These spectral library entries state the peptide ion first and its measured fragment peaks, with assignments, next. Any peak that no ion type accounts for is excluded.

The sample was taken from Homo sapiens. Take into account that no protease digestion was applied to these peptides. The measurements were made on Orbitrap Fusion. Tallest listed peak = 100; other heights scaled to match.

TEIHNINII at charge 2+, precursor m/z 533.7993
110.072 (19) [imm. H] 132.102 (23) [y1] 200.140 (12) [internal NI-CO] 203.103 (19) [a2] 223.156 (3) [internal IH-CO] 228.135 (8) [internal NI] 231.098 (18) [b2] 245.186 (10) [y2] 251.151 (12) [internal IH] 252.110 (16) [internal HN]
298.146 (5) [b5(2+)] 365.194 (21) [internal IHN] 380.193 (5) [internal EIH] 402.704 (3) [b7-H2O(2+)] 453.247 (13) [a4] 478.279 (8) [internal IHNI] 479.237 (23) [internal HNIN] 481.242 (33) [b4] 494.237 (5) [internal EIHN] 567.290 (13) [a5]
577.275 (8) [b5-H2O] 578.258 (7) [b5-NH3] 595.284 (78) [b5] 680.374 (16) [a6] 690.359 (7) [b6-H2O] 691.345 (6) [b6-NH3] 708.369 (68) [b6] 794.417 (16) [a7] 804.402 (6) [b7-H2O] 805.386 (20) [b7-NH3]
822.412 (100) [b7] 907.501 (5) [a8] 935.497 (10) [b8]
Assignment confidence: confident, 99%